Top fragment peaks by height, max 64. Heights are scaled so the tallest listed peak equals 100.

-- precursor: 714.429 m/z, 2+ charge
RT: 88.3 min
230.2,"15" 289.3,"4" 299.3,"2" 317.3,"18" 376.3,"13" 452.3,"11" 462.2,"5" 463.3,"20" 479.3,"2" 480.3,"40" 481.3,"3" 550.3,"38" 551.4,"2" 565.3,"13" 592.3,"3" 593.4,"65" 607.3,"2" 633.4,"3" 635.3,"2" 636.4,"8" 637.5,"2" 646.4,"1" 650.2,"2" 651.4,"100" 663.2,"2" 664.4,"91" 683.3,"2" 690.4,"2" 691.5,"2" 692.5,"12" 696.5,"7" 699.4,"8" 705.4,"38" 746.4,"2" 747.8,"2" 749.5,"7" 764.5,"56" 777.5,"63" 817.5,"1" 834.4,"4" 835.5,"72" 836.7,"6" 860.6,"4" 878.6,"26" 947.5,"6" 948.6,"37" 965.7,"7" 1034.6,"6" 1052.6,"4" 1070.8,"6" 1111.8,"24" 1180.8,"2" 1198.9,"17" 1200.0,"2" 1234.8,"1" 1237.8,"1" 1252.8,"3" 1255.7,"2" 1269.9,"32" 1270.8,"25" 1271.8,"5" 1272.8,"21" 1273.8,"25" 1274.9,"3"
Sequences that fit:
- (+229.16)-SYLAITSSK(+229.16) 99%
Mods: a TMT 6/10/11-plex tag on the N-terminus and a TMT 6/10/11-plex tag on K9
Monoisotopic mass: 1426.8437 Da
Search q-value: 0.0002
From protein: Receptor expression-enhancing protein 5/6 (PAPYR_5862, A0ABQ8UJ66)
Location: 335-343
Order not shown by the fragments: none
Peak annotations:
a1+	289.3
b1+	317.3
y1+	376.3
a2+	452.3
b2-H2O+	462.2
y2+	463.3
b2+	480.3
b2+ isotope	481.3
y3+	550.3
y3+ isotope	551.4
a3+	565.3
b3+	593.4
y4-H2O+	633.4
a4+	636.4
y4+	651.4
b4+	664.4
precursor-H2O++	705.4
y5-H2O+	746.4
a5+	749.5
y5+	764.5
b5+	777.5
y6-H2O+	817.5
y6+	835.5
b6-H2O+	860.6
b6+	878.6
b7-H2O+	947.5
y7+	948.6
b7+	965.7
b8-H2O+	1034.6
b8+	1052.6
y8+	1111.8

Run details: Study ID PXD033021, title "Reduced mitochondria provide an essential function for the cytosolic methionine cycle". This sample is of Paratrimastix pyriformis origin. Sample details: material: cells; tmt channels: differential centrifugation subcellular fractions (LOPIT). Digestion protease: trypsin. Mass spectrometer: Orbitrap Fusion. Fragmentation method: CID. The fragment scans are low resolution (about ±0.5 m/z).